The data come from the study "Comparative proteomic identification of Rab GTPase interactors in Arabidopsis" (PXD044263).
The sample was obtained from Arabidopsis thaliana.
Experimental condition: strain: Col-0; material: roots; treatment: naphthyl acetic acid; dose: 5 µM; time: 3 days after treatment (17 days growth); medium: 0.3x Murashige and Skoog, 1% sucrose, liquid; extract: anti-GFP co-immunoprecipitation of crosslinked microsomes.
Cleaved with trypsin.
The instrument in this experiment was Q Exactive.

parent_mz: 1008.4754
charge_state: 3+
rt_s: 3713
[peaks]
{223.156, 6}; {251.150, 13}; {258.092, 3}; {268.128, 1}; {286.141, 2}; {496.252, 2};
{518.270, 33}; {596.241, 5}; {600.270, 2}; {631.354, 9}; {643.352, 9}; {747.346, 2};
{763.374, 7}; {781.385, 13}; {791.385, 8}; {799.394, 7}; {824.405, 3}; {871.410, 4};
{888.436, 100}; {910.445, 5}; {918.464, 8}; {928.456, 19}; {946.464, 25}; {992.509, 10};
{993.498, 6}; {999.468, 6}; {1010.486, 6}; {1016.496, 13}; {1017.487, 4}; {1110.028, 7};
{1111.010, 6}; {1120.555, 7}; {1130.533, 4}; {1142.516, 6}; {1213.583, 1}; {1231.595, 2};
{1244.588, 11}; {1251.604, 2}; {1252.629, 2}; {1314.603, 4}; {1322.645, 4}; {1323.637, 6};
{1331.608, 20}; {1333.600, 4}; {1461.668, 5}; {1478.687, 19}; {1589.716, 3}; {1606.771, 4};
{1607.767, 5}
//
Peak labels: y5 518.270 | y6 +I 631.354 | y7 +C[+57.0215] 791.385 | y8 +P 888.436 | y9 +Q 1016.496 | y10 +N 1130.533 | y11 +N 1244.588 | y12 +S 1331.608 | y13 +F 1478.687 | b2 +HL 251.150 | b5 +SSA 496.252 | b8 +TTT 799.394 | b9 +F 946.464 | b12 +PTS 1231.595 | y8-17 871.410 | y9-17 999.468 | y13-17 1461.668 | y14-17 1589.716 | b8-18 781.385 | b9-18 928.456 | b12-18 1213.583 | a2 223.156 | a9 918.464 | PC[+57.0215] internal 258.092 | PTS-18 internal 268.128 | PTS internal 286.141 | PTSWQF internal 747.346
Proposed peptide: HLSSATTTFPTSWQFSNNQPC[+57.0215]IGNTAR
Conf.: 0.99
Molecular formula: C130H195N39O43S; Monoisotopic mass: 3022.3992 Da; Matched intensity: 75%; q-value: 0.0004; Precursor neutral mass: 3022.404 Da; Residues the ladder does not order: H1-L2, S3-A5, P10-S12, W13-Q14, G23-R27